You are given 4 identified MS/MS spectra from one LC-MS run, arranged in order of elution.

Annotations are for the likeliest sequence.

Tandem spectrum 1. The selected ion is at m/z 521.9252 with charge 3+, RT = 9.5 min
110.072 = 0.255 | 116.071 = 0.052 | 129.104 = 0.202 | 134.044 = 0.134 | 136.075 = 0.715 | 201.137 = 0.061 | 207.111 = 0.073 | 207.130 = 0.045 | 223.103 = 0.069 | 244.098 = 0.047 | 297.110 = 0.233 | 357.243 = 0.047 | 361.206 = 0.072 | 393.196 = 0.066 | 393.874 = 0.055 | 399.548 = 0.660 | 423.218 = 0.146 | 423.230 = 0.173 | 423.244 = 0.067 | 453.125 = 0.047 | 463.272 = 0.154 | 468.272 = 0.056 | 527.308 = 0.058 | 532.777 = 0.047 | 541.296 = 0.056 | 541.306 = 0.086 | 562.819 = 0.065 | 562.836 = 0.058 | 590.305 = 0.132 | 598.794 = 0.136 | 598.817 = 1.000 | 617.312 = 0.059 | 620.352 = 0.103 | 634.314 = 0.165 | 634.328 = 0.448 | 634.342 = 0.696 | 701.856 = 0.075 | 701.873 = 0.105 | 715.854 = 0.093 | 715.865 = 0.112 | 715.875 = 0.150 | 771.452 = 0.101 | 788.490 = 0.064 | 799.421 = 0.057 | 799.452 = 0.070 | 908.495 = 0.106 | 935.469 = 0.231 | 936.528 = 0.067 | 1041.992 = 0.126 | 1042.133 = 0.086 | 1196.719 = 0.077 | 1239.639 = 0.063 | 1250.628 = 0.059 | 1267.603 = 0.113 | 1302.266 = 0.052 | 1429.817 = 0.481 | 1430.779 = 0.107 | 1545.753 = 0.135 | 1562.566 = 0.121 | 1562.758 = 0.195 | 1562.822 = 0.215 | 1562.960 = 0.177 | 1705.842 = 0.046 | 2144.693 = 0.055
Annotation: 134.044 y1, 297.110 y2, 598.817 b10^2, 634.342 b11^2, 1430.779 b12, 715.865 b12^2, 590.305 b10-NH3^2, 1250.628 b11-NH3, 110.072 imm(H), 136.075 imm(Y)
Peptide: GRLLRGHDQYAYD
Match probability: 90%
Backbone bonds with an ion: 3 of 12
Measured neutral mass: 1562.754 Da

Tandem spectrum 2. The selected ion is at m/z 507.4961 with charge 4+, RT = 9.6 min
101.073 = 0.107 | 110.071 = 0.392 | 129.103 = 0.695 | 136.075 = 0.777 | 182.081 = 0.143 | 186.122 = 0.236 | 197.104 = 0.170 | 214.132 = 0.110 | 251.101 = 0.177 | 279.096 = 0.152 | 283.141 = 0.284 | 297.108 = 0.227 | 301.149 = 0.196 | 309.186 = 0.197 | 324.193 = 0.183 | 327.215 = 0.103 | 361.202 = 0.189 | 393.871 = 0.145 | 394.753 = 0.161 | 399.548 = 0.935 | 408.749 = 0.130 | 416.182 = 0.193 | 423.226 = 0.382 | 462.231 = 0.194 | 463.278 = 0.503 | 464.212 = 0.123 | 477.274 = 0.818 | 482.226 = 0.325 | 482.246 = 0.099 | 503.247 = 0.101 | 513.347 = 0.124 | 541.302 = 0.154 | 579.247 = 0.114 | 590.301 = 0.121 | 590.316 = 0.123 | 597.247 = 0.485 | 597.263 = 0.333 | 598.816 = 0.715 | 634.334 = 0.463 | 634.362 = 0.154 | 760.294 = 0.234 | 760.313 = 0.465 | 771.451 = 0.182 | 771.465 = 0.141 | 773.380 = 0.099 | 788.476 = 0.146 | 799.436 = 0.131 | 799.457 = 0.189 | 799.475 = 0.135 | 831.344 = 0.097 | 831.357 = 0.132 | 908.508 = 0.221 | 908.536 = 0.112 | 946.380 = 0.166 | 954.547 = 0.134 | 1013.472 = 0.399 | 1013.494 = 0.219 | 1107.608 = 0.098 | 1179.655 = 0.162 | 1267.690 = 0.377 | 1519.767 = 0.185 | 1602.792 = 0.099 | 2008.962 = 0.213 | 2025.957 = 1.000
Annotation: 182.081 y1, 297.108 y2, 482.226 y4, 597.247 y5, 760.313 y6, 831.357 y7, 416.182 y7^2, 214.132 b2, 327.215 b3, 598.816 b10^2, 399.548 b10^3, 1267.690 b11, 634.334 b11^2, 423.226 b11^3, 773.380 b13^2, 1602.792 b14, 279.096 y2-H2O, 464.212 y4-H2O, 579.247 y5-H2O, 197.104 b2-NH3, 590.301 b10-NH3^2, 503.247 p-NH3^4, 186.122 int(GK), 301.149 int(DGK), 101.073 imm(Q), 110.071 imm(H), 136.075 imm(Y)
Peptide: GRLLRGHDQYAYDGKDY
Match probability: 99%
Backbone bonds with an ion: 9 of 16
Measured neutral mass: 2025.955 Da

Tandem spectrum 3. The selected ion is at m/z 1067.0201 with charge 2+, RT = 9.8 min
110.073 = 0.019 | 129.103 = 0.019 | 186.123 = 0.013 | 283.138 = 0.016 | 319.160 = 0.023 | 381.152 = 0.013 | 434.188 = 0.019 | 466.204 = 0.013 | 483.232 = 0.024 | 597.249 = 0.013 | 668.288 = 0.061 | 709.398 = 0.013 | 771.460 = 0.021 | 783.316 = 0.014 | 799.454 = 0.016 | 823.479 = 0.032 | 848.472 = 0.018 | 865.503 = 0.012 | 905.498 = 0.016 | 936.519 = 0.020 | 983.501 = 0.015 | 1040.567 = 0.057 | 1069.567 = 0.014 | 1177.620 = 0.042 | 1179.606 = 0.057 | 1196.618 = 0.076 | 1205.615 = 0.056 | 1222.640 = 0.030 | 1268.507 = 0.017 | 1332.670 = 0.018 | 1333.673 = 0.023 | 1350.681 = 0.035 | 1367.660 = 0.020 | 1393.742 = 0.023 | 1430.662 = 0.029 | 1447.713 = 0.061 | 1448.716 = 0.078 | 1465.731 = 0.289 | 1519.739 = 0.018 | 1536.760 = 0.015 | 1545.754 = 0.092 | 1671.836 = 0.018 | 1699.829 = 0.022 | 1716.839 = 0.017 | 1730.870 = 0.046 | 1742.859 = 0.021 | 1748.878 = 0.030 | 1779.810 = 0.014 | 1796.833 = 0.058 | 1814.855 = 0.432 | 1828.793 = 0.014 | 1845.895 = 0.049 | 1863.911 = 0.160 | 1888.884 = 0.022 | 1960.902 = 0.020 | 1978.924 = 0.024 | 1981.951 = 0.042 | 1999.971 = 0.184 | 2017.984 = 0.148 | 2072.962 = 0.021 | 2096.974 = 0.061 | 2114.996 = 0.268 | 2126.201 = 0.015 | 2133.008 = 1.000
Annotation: 319.160 y3, 434.188 y4, 597.249 y5, 668.288 y6, 1268.507 y11, 1863.911 y16, 1978.924 y17, 483.232 b5, 709.398 b7, 865.503 b8, 1465.731 b13, 1536.760 b14, 1699.829 b15, 1814.855 b16, 1999.971 b18, 1845.895 y16-H2O, 1960.902 y17-H2O, 466.204 b5-NH3, 848.472 b8-NH3, 905.498 b9-NH3, 1447.713 b13-H2O, 1448.716 b13-NH3, 1519.739 b14-NH3, 1796.833 b16-H2O, 1981.951 b18-H2O, 1671.836 a15, 2133.008 p, 186.123 int(GK), 381.152 int(HDQ), 110.073 imm(H)
Peptide: GPDGRLLRGHDQYAYDGKD
Match probability: 99%
Backbone bonds with an ion: 10 of 18
Measured neutral mass: 2132.026 Da

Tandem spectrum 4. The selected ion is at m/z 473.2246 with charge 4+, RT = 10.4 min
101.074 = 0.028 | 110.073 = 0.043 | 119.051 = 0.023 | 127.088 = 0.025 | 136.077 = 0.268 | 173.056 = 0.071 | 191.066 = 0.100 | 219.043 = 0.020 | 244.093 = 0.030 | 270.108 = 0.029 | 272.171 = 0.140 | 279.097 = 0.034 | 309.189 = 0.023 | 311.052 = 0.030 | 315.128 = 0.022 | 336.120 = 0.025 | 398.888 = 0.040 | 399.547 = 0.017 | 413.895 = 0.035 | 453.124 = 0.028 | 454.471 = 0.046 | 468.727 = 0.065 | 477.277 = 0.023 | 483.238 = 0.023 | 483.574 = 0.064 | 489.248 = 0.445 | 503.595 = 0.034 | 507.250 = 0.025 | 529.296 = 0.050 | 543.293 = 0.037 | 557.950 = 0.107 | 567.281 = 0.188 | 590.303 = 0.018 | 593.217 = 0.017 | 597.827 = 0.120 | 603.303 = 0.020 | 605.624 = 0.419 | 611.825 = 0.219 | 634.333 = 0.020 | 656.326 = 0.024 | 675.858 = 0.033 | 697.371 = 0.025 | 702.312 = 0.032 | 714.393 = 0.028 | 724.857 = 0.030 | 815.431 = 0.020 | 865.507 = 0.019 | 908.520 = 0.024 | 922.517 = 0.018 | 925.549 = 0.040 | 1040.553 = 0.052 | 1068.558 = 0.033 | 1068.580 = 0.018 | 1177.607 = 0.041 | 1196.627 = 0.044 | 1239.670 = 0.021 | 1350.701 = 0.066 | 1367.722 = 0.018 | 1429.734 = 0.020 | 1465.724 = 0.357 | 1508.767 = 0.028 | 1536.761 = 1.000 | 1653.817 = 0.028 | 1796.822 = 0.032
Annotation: 191.066 y2, 270.108 b3, 865.507 b8, 922.517 b9, 1465.724 b13, 489.248 b13^3, 1536.761 b14, 567.281 b15^3, 605.624 b16^3, 173.056 y2-H2O, 336.120 y3-H2O, 724.857 b13-NH3^2, 1796.822 b16-H2O, 127.088 a2, 1508.767 a14, 468.727 p-H2O^4, 244.093 int(DQ), 279.097 int(YD), 101.074 imm(Q), 110.073 imm(H), 136.077 imm(Y)
Peptide: GPDGRLLRGHDQYAYDG
Match probability: 98%
Backbone bonds with an ion: 7 of 16
Measured neutral mass: 1888.869 Da

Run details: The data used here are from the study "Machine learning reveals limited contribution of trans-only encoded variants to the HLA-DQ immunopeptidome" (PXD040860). The sample was obtained from Homo sapiens. Sample details: run type: fraction series; strain: IHW09004; material: HLA-homozygous B lymphoblastoid cells; medium: RPMI with 15% fetal bovine serum and sodium pyruvate; extract: HLA-DQ-bound peptides (SPVL3 antibody affinity eluate); fraction: RP-HPLC fraction 18. The analysis was done without digesting the sample with a protease. The mass spectrometer used for acquisition was TripleTOF 5600.